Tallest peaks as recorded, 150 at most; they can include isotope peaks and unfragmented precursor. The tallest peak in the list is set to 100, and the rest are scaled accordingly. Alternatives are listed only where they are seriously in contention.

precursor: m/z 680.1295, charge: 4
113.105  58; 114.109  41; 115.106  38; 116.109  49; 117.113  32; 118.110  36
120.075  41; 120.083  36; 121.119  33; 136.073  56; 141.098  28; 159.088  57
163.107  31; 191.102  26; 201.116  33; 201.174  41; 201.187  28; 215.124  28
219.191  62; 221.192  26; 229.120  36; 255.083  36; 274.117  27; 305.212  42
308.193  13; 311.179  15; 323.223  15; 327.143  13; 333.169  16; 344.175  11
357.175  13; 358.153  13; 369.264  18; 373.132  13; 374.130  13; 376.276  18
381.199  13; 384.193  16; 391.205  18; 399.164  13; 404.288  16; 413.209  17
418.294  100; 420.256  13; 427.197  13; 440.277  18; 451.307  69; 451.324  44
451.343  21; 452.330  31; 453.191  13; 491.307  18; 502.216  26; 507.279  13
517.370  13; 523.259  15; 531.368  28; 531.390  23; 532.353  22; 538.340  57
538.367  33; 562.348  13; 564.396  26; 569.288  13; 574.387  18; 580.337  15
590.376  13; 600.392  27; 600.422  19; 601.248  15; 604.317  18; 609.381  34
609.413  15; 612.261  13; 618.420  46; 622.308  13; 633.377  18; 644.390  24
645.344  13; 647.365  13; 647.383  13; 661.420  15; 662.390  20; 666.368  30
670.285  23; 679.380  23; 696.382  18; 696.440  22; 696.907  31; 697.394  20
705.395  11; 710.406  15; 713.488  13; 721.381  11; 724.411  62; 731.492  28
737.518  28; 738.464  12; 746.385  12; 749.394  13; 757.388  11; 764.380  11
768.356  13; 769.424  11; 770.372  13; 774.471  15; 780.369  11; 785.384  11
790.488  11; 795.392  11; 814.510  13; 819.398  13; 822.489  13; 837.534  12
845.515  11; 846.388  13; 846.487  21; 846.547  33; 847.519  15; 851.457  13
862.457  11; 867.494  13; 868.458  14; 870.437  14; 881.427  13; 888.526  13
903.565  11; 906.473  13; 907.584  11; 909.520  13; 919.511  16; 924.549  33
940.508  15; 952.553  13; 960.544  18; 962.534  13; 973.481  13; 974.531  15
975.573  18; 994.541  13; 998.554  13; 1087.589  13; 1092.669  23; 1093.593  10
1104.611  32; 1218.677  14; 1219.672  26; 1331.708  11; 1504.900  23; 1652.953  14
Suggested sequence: (itraq8)-LISIDEENLYLWSLDASK(itraq8), very strong
Modifications: an iTRAQ 8-plex tag on the N-terminus and an iTRAQ 8-plex tag on K18
Molecular formula: C110[13C]14H197N27[15N]2O38
Share of listed intensity explained: 29%
Bond coverage: 12 of 17
Precursor neutral mass: 2716.489 Da
Order taken from the database: D5-E6, L9-W12, S13-L14
Fragment ions: 451.324 y1 | 538.340 y2 | 609.381 y3 | 724.411 y4 | 924.549 y6 | 418.294 b1 | 531.390 b2 | 618.420 b3 | 731.492 b4 | 975.573 b6 | 1104.611 b7 | 1218.677 b8 | 1093.593 y7-NH3 | 600.392 b3-H2O | 713.488 b4-H2O | 357.175 internal ENL | 136.073 Y immonium | 305.212 whole tag | 113.105 tag reporter | 114.109 tag reporter | 115.106 tag reporter | 116.109 tag reporter | 117.113 tag reporter | 118.110 tag reporter | 121.119 tag reporter

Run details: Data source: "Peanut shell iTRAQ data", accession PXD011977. Biological source: Arachis hypogaea. Experimental condition: run type: fraction series; material: shell; extract: high-pH reversed-phase peptide fraction; itraq channels: mixed treatment conditions. Proteolytic enzyme: trypsin. Instrument = TripleTOF 5600.